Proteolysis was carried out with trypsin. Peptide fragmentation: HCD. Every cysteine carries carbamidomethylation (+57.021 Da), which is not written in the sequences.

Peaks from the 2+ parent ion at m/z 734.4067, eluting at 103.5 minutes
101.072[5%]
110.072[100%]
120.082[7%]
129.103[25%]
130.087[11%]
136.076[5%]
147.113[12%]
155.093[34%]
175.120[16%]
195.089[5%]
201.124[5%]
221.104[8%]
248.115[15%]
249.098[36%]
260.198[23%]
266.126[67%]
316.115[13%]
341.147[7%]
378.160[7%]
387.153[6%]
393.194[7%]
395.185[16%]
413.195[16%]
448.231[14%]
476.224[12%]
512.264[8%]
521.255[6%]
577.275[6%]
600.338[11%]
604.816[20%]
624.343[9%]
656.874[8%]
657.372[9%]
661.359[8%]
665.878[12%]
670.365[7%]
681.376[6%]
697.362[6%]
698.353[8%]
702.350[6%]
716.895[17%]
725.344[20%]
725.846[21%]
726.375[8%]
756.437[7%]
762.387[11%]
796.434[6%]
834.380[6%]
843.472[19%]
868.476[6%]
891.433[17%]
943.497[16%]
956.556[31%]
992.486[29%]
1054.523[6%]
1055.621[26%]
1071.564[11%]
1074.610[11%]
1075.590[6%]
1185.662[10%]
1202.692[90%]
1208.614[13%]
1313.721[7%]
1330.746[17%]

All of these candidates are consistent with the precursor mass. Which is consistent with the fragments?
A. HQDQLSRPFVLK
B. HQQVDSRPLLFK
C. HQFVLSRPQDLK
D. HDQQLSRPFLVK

C. Matched b and y ions: 9 for A, 7 for B, 17 for C and 4 for D.

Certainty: 99%
Matched peaks: [(101.07, "imm Q"), (110.07, "imm H"), (120.08, "imm F"), (129.10, "y1-H2O"), (130.09, "y1-NH3"), (147.11, "y1"), (201.12, "internal LS"), (248.12, "b2-H2O"), (249.10, "b2-NH3"), (260.20, "y2"), (266.13, "b2"), (341.15, "internal PQD"), (395.19, "b3-H2O"), (413.20, "b3"), (512.26, "b4"), (600.34, "y5"), (604.82, "b10++"), (656.87, "y11-H2O++"), (657.37, "y11-NH3++"), (661.36, "b11++"), (665.88, "y11++"), (756.44, "y6"), (843.47, "y7"), (868.48, "b7"), (956.56, "y8"), (1055.62, "y9"), (1075.59, "b9-H2O"), (1185.66, "y10-NH3"), (1202.69, "y10"), (1208.61, "b10"), (1313.72, "y11-NH3"), (1330.75, "y11")]